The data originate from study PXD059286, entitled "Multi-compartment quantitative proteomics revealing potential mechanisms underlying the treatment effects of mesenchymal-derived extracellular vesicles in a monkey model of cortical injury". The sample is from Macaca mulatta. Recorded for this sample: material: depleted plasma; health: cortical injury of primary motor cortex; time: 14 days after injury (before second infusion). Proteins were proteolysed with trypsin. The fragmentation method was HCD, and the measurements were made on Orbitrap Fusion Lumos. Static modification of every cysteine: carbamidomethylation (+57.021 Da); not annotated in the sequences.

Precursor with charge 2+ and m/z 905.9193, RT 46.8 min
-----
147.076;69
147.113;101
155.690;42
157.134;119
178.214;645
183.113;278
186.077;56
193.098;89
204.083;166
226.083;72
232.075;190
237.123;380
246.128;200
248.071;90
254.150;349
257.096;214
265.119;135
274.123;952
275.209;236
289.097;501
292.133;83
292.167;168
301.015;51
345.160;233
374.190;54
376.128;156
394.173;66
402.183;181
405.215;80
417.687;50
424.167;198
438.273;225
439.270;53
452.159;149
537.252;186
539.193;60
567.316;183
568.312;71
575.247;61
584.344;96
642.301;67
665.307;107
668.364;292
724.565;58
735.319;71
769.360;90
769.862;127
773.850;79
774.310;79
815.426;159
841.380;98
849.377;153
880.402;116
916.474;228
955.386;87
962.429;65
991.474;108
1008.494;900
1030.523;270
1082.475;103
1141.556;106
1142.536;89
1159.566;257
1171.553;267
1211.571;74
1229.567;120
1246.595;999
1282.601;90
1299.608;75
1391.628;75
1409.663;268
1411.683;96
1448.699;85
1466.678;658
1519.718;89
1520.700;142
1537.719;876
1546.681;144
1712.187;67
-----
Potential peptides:
#1 LCAGYSENTFTEYKK (confidence 99%)
Modified residues: only the fixed ones | Chemical formula: C80H119N19O27S | Calculated mass: 1809.8244 Da | Bonds covered: 14 of 14 | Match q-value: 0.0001 | Taxon: Macaca mulatta | Observed mass: 1809.824 Da | Stretches of unproven order: none
Peak assignments:
y10 1246.60
b2 274.12
y13 1537.72
y12 1466.68
int(CAG) 289.10
y5 668.36
y8 1030.52
y11 1409.66
y9 1159.57
y2 275.21
b3 345.16
y7 916.47
y3 438.27
a2 246.13
int(CA) 232.08
y4 567.32
b4 402.18
int(YK) 292.17
y6 815.43
y14(2+) 849.38
int(CAGY) 452.16
y13-NH3 1520.70
y13(2+) 13C 769.86
y10-NH3 1229.57
y9-H2O 1141.56
y1 147.11
y13(2+) 769.36
y9-NH3 1142.54
y13-H2O 1519.72